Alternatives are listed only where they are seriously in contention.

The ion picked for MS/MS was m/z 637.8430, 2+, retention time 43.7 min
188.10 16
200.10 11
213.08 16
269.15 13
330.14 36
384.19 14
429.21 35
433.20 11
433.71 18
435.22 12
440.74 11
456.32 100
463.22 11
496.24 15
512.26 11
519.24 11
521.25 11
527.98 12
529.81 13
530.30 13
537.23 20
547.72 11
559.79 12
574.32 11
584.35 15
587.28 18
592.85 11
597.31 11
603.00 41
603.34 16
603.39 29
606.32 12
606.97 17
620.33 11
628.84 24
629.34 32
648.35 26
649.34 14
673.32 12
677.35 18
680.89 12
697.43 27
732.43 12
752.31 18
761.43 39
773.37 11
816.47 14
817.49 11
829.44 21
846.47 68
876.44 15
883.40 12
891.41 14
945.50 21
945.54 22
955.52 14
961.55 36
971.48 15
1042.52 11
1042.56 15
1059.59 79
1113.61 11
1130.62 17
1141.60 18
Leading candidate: [Carbamidomethyl]-SANVNEFPVLK
Confidence: 90%
Other possibilities: none in contention
PTMs: carbamidomethylation on the N-terminus | Monoisotopic mass: 1273.6667 Da | Precursor mass error: +3.8 ppm | Share of listed intensity explained: 41% | Backbone bonds with an ion: 7 of 10 | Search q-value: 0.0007 | From protein: Exportin-2 (CSE1L, P55060) | Location: 471-481 | Residues the ladder does not order: P8-K11
Fragment matches: a2 = 188.10, b3 = 330.14, b4 = 429.21, y4 = 456.32, y9 2+ = 530.30, y5 = 603.39, precursor-H2O 2+ = 628.84, precursor-H2O 2+ isotope = 629.34, y6 = 732.43, y7-NH3 = 829.44, y7 = 846.47, y8 = 945.54, y9-NH3 = 1042.56, y9 = 1059.59, y10-NH3 = 1113.61, y10 = 1130.62

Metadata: Sampled organism(s): Homo sapiens. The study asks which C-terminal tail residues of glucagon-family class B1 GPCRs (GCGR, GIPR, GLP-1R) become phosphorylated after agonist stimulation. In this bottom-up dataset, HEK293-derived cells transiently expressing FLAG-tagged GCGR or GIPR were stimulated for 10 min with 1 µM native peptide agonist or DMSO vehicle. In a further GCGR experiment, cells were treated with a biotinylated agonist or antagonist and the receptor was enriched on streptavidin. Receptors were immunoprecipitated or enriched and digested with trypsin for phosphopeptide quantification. FreeStyle 293-F lysates; anti-FLAG (or streptavidin) enrichment on AssayMap Bravo; reduction, alkylation, trypsin/Lys-C digest; nanoElute C18 80 min gradient on timsTOF Pro, DDA-PASEF and DIA-PASEF; Mascot search and Skyline quantification. Conditions of this sample: strain: FreeStyle 293-F; material: cells; treatment: vehicle (DMSO); time: 10 min. Protein cleavage by trypsin.